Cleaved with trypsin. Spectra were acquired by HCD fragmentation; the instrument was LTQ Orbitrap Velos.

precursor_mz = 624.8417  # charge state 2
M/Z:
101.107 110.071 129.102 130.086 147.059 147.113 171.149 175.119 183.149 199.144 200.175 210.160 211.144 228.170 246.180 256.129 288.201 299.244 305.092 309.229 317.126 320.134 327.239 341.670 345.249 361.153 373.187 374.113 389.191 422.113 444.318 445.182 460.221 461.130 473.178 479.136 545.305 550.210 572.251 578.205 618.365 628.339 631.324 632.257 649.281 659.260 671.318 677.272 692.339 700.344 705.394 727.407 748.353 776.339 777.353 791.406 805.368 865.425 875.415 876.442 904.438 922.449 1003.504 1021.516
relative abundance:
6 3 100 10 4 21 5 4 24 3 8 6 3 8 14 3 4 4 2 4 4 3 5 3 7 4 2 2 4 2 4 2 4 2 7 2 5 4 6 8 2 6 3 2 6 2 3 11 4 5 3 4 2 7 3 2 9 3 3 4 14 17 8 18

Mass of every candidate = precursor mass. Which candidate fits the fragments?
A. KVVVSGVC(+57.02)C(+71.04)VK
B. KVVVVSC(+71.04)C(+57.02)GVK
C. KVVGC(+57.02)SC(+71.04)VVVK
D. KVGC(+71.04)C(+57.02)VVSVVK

Chosen: C (KVVGC(+57.02)SC(+71.04)VVVK). Matched b and y ions by option: 7 for A, 7 for B, 15 for C and 7 for D.

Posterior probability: 90%
Assigned peaks: 101.107 a1; 129.102 y1-18; 130.086 y1-17; 147.113 y1; 200.175 a2; 210.160 b2-18; 211.144 b2-17; 228.170 b2; 246.180 y2; 299.244 a3; 305.092 internal GC(+57.02)S; 309.229 b3-18; 317.126 internal VGC(+57.02); 327.239 b3; 345.249 y3; 361.153 internal SC(+71.04)V; 373.187 internal C(+71.04)VV; 422.113 internal C(+57.02)SC(+71.04); 444.318 y4; 460.221 internal SC(+71.04)VV; 479.136 internal GC(+57.02)SC(+71.04); 618.365 y5; 631.324 b6; 705.394 y6; 805.368 b7; 865.425 y7; 876.442 a8; 904.438 b8; 922.449 y8; 1003.504 b9; 1021.516 y9